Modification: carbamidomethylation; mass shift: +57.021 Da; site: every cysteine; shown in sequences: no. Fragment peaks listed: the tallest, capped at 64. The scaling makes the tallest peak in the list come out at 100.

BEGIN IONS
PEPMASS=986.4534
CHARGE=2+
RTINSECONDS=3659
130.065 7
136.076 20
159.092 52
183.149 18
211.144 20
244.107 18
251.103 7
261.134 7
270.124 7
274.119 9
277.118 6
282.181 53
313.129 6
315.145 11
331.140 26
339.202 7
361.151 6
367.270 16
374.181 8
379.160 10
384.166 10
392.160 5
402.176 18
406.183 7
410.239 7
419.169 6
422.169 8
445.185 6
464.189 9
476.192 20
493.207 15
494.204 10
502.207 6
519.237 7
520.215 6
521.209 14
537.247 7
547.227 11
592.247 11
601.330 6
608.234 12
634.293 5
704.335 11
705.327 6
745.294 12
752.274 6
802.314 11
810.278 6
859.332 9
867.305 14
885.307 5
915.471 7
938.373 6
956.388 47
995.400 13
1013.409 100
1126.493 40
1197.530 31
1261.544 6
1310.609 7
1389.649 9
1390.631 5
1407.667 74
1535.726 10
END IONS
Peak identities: [(422.169, "y3 +CDK"), (493.207, "y4 +A"), (608.234, "y5 +D"), (745.294, "y6 +H"), (802.314, "y7 +G"), (859.332, "y8 +G"), (956.388, "y9 +P"), (1013.409, "y10 +G"), (1126.493, "y11 +I"), (1197.530, "y12 +A"), (1310.609, "y13 +L"), (1407.667, "y14 +P"), (704.335, "y14(2+)"), (1535.726, "y16 +GA"), (251.103, "b2 +YS"), (494.204, "b4 +WG"), (938.373, "y9-H2O"), (995.400, "y10-H2O"), (1389.649, "y14-H2O"), (1390.631, "y14-NH3"), (419.169, "b3-H2O"), (476.192, "b4-H2O"), (547.227, "b5-H2O"), (183.149, "int PL-CO"), (211.144, "int PL"), (244.107, "int WG"), (274.119, "int SW"), (282.181, "int APL"), (313.129, "int SWG-H2O"), (315.145, "int WGA"), (331.140, "int SWG"), (339.202, "int GAPL"), (402.176, "int SWGA"), (464.189, "int PGGHD"), (136.076, "immonium Y"), (159.092, "immonium W")]
ID: YSWGAPLAIGPGGHDACDK - 99%
PTMs: only the fixed ones
Backbone bonds with an ion: 15 of 18
Source protein: MAP7 domain-containing protein 2 (MAP7D2, Q96T17)
Residues: 147-165
Species: Homo sapiens
Order not shown by the fragments: Y1-S2, C17-K19

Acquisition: This sample is of Homo sapiens origin. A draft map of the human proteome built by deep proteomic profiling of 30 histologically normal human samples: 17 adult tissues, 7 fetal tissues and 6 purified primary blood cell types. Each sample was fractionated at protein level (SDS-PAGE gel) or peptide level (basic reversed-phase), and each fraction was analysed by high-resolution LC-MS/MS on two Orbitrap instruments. Sample details: clinical group: histologically normal; time: adult; material: testis; extract: basic reversed-phase peptide fractionation; method: basic reversed-phase fractionation, LTQ Orbitrap Elite; fraction: 20. Digested with trypsin. Fragmentation used: HCD.